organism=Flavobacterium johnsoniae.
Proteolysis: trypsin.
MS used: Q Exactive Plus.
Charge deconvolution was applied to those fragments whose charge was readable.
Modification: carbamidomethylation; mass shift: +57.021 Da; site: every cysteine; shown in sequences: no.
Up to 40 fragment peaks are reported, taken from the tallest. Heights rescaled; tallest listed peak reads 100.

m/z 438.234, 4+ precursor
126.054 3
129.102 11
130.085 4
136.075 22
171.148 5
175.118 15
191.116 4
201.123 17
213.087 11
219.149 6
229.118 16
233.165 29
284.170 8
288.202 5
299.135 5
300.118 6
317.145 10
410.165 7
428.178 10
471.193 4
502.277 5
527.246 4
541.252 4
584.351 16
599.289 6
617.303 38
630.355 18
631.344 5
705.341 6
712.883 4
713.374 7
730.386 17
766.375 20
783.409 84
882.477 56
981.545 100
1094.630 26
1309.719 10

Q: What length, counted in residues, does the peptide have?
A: 15 residues.

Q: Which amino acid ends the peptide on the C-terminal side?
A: That is arginine (R).

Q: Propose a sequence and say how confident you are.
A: VEPDSQIVVPERPER (99%)

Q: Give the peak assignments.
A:
- 175.12: y1+
- 201.12: a2+
- 213.09: int. PD
- 229.12: b2+
- 300.12: int. PDS
- 428.18: int. PDSQ
- 712.88: y12++
- 783.41: y6+
- 882.48: y7+
- 981.55: y8+
- 1094.63: y9+
- 1309.72: y11+

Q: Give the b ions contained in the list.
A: b2.